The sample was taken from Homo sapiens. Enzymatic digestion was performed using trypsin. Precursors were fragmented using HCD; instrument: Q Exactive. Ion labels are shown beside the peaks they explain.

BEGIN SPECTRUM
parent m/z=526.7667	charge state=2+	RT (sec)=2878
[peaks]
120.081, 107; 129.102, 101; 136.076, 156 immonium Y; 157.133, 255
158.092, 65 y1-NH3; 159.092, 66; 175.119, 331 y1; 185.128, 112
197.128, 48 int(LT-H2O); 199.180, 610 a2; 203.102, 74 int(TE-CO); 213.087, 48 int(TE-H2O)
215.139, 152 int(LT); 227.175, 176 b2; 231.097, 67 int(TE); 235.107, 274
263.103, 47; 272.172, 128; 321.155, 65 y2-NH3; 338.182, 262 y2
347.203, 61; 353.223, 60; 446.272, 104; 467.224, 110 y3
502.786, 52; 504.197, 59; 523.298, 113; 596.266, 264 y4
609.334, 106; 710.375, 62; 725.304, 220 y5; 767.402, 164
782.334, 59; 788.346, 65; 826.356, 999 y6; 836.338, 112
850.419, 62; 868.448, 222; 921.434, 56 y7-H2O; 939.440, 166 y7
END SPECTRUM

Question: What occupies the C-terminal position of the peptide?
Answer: Arginine (R)

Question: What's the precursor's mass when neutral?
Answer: 1051.519 Da [(m/z − 1.00728) × 2].

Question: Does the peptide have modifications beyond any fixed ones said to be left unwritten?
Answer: Negative.

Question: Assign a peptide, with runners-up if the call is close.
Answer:
1) LLTEEEYR, probability 0.99

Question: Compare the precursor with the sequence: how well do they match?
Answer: Expected m/z 526.7666; deviation +0.2 ppm.

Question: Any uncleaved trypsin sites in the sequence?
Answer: No missed sites.